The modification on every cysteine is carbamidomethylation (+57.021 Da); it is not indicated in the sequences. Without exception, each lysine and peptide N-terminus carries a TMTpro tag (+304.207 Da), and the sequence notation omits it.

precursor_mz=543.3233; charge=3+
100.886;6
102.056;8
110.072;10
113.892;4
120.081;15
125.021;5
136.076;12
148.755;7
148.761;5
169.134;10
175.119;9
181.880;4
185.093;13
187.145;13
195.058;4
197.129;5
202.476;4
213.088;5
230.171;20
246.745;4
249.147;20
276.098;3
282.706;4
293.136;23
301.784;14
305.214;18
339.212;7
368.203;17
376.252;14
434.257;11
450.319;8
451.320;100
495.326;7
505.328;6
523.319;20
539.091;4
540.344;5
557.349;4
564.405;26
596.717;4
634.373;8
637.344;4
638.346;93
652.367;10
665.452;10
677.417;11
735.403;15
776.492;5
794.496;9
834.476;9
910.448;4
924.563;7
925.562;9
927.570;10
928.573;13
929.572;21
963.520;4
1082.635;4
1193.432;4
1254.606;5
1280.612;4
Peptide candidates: {"AFDPVETIK": "99%"}
Modified residues: only the fixed ones
Calculated mass: 1626.9478 Da
Precursor neutral mass: 1626.948 Da
Residues the ladder does not order: none
Identified fragments: Imm-E at 102.056, Imm-F at 120.081, internal PV-CO at 169.134, internal DP-CO at 185.093, internal PV at 197.129, internal DP at 213.088, y2²⁺ at 282.706, tag ion at 305.214, b1 at 376.252, y1 at 451.320, a2 at 495.326, b2 at 523.319, y2 at 564.405, b3 at 638.346, y3 at 665.452, b4 at 735.403, y4-H2O at 776.492, y4 at 794.496, b5 at 834.476, b6 at 963.520

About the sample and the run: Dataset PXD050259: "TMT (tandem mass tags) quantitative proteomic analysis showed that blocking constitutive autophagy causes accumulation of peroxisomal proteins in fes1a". The sample was sourced from Arabidopsis thaliana. The protease here was trypsin. Acquired on Q Exactive HF with HCD.